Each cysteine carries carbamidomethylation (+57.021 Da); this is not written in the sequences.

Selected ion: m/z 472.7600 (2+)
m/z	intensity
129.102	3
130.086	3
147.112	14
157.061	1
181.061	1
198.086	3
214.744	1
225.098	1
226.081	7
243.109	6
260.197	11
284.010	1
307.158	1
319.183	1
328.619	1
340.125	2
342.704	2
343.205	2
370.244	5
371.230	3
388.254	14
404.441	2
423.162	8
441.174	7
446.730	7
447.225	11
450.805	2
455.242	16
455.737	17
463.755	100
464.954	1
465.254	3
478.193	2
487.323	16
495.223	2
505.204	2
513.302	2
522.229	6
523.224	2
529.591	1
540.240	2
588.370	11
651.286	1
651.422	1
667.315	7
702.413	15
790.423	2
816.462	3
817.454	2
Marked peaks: {"y1-H2O": 129.10, "y1-NH3": 130.09, "y1": 147.11, "b2-H2O": 225.10, "b2-NH3": 226.08, "b2": 243.11, "y2": 260.20, "b3-NH3": 340.13, "y6-H2O^2": 342.70, "y3-H2O": 370.24, "y3-NH3": 371.23, "y3": 388.25, "b4-NH3": 441.17, "parent-H2O^2": 463.76, "y4": 487.32, "b5-NH3": 540.24, "y5": 588.37, "b6-H2O": 667.32, "y6": 702.41, "y7": 816.46}
Likeliest peptide: QNNTVQIK (99%)
Theoretical neutral mass: 943.5087 Da | Precursor mass error: -3.4 ppm | Share of listed intensity explained: 69% | Bond coverage: 7 of 7 | From protein: Protein VAC14 homolog (VAC14, Q08AM6) | Location: 43-50 | Protein's organism: Homo sapiens | Observed mass: 943.505 Da | Order taken from the database: none

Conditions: The specimen is from Homo sapiens. Precursors were fragmented using HCD.